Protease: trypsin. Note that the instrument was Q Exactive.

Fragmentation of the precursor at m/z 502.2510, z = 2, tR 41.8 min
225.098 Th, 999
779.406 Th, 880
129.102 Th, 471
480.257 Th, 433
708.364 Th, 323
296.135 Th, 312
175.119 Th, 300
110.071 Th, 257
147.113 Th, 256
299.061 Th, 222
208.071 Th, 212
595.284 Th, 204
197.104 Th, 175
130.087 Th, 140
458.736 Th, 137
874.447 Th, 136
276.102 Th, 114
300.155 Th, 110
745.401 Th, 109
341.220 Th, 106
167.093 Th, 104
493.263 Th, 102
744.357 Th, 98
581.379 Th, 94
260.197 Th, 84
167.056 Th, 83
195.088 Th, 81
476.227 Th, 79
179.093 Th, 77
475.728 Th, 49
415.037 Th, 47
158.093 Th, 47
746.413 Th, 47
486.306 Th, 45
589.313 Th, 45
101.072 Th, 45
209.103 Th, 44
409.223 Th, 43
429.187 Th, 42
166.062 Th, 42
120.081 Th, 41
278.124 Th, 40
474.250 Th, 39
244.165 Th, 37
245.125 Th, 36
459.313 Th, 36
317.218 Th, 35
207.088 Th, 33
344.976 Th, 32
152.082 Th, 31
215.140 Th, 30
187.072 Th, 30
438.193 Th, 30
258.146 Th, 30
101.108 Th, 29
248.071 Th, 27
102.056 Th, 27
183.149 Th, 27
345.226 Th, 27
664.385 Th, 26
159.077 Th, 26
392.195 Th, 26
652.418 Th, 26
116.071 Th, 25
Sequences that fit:
- SHAIDAFSR (confidence 99%)
Error: -0.8 ppm
Share of listed intensity explained: 57%
Cleavages seen: 7 of 8
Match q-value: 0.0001
Measured neutral mass: 1002.487 Da
Fragment matches: {"175.119": "y1", "480.257": "y4", "708.364": "y6", "779.406": "y7", "458.736": "y8++", "225.098": "b2", "296.135": "b3", "409.223": "b4", "595.284": "b6", "158.093": "y1-NH3", "245.125": "y2-NH3", "392.195": "y3-NH3", "207.088": "b2-H2O", "278.124": "b3-H2O", "197.104": "a2", "159.077": "internal DA-CO", "187.072": "internal DA", "209.103": "internal HA", "300.155": "internal AID", "110.071": "Imm-H", "120.081": "Imm-F"}